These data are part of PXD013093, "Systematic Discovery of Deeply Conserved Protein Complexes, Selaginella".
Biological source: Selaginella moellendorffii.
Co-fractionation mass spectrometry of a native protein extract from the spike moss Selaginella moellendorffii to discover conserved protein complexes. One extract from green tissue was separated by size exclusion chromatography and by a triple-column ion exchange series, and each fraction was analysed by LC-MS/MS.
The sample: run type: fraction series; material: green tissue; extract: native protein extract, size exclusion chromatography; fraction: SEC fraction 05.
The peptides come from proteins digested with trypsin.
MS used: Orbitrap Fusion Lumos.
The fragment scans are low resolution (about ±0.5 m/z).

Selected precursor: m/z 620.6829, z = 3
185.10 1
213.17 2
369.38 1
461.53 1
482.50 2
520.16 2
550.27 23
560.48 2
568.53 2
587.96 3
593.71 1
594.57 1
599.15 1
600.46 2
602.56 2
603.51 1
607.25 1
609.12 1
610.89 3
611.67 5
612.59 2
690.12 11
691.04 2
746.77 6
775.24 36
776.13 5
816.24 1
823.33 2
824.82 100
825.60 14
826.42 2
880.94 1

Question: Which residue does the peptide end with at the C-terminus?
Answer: R (arginine).

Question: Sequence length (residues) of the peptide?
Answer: It contains 17 residues.

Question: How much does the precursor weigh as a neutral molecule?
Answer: 1859.027 Da = 3 × (m/z − 1.00728).

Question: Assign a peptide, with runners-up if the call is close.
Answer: VIVGIENPHDIIVQSAR - confident, 99%

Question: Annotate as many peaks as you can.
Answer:
690.12  y12++
746.77  y13++
775.24  y14++
824.82  y15++
550.27  y15+++
587.96  y16+++
213.17  b2
611.67  b6
612.59  b6 M+1

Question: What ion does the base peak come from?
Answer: That peak, m/z 824.82, is y15++: the last 15 residues (VGIENPHDIIVQSAR), charge 2+.